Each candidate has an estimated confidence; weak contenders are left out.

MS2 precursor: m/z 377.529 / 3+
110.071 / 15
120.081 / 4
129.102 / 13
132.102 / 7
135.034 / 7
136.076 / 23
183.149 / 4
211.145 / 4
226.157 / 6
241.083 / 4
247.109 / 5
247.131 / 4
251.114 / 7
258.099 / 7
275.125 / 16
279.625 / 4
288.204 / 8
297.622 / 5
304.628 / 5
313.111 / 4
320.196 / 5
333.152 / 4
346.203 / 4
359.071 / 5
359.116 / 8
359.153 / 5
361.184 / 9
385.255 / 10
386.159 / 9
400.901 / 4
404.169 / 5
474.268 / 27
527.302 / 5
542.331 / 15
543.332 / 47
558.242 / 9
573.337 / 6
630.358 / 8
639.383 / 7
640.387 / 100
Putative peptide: HHEPGVADRL, probability 99%
Elemental formula: C48H75N17O15
Calculated monoisotopic mass: 1129.5629 Da
Intensity explained: 28%
Bonds covered: 7 of 9
Protein: Nucleotide-binding oligomerization domain-containing protein 2 (NOD2, Q9HC29)
Residues: 460-469
Taxon: Homo sapiens
Ions assigned:
- 110.071: immonium H
- 132.102: y1
- 247.131: a2
- 251.114: b4 2+
- 275.125: b2
- 279.625: b5 2+
- 288.204: y2
- 386.159: b3-H2O
- 404.169: b3
- 474.268: y4
- 558.242: b5
- 573.337: y5
- 630.358: y6

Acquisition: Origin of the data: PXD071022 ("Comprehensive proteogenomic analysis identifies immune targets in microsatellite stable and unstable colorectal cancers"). Organism(s): Homo sapiens. The sample: material: primary tumor tissue (colon); clinical group: colorectal adenocarcinoma; extract: HLA class I peptides (W6/32 immunoprecipitation). Data were acquired on peptides that had not been treated with a protease. Measurements were performed with Orbitrap Ascend as the instrument.